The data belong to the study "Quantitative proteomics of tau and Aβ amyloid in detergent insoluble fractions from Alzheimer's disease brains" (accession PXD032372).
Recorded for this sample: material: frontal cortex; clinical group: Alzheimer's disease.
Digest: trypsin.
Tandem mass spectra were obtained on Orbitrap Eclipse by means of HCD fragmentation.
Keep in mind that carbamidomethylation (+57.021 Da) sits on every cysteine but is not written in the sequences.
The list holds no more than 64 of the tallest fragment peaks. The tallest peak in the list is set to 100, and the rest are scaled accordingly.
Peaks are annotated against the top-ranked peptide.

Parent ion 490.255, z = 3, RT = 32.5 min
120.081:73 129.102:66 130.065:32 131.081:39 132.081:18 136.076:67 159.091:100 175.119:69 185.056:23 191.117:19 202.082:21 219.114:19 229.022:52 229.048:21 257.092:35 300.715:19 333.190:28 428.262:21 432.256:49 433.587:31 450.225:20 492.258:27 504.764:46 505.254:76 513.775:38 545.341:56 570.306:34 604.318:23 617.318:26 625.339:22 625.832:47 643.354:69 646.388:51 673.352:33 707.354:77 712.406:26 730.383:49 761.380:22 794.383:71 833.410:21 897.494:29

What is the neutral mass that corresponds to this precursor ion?
Neutral mass: 1467.743 Da; formula: (m/z − 1.00728) × 3.

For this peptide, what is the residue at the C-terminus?
Arginine (R).

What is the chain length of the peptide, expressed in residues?
13 residues.

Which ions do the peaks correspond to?
175.119 -> y1 +R; 333.190 -> y3 +GT; 432.256 -> y4 +V; 545.341 -> y5 +I; 646.388 -> y6 +T; 897.494 -> y8 +NH; 513.775 -> y9^2 +E; 570.306 -> y10^2 +L; 202.082 -> b2 +SN; 504.764 -> y9-H2O^2; 505.254 -> y9-NH3^2; 625.339 -> y11-H2O^2; 625.832 -> y11-NH3^2; 185.056 -> b2-NH3

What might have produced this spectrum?
SNQLENHTIVGTR
Posterior probability: 99%